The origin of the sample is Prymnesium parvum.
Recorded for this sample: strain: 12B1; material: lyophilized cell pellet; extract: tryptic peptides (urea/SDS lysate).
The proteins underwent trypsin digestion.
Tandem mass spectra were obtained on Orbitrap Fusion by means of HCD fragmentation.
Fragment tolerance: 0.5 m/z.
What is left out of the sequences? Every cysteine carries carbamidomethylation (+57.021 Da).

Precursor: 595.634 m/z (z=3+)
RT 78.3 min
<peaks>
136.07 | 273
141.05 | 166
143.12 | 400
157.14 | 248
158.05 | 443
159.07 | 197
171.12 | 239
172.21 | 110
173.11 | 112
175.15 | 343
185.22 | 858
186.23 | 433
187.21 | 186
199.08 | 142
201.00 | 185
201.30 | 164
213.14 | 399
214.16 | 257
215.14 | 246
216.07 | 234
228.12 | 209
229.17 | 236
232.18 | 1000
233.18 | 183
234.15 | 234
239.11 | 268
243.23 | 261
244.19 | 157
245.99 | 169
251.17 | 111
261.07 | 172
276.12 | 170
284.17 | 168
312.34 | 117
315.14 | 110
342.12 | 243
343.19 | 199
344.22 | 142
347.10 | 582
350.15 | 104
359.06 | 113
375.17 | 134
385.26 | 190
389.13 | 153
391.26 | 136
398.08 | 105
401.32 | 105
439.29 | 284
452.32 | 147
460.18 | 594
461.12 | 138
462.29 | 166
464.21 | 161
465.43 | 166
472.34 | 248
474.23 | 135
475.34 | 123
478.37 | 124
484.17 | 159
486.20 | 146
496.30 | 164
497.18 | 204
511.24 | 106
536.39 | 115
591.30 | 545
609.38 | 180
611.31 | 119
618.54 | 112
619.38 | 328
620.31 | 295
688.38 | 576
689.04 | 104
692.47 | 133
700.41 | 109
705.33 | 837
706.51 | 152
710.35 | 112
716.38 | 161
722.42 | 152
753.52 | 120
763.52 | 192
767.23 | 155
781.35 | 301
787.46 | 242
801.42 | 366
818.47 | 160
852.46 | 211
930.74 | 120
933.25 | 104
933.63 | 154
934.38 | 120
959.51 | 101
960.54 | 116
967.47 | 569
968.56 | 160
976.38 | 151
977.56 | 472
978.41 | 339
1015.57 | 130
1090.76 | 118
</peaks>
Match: VTHTGLTAADLNMIDGR
Confidence: 0.99
Other candidates: none
Modifications: none
Elemental formula: C74H125N23O26S
Matched intensity: 34%
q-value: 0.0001
From protein: Uncharacterized protein (AB1Y20_001099, A0AB34KAA6)
Residues: 1821-1837
Taxon: Prymnesium parvum
Measured neutral mass: 1783.880 Da
Matched peaks: 175.15 (y1) | 232.18 (y2) | 347.10 (y3) | 460.18 (y4) | 591.30 (y5) | 705.33 (y6) | 818.47 (y7) | 439.29 (b4) | 496.30 (b5) | 609.38 (b6) | 710.35 (b7) | 781.35 (b8) | 391.26 (b8^2) | 852.46 (b9) | 967.47 (b10) | 484.17 (b10^2) | 157.14 (y1-H2O) | 158.05 (y1-NH3) | 801.42 (y7-NH3) | 173.11 (a2) | 461.12 (y4+i) | 706.51 (y6+i) | 968.56 (b10+i)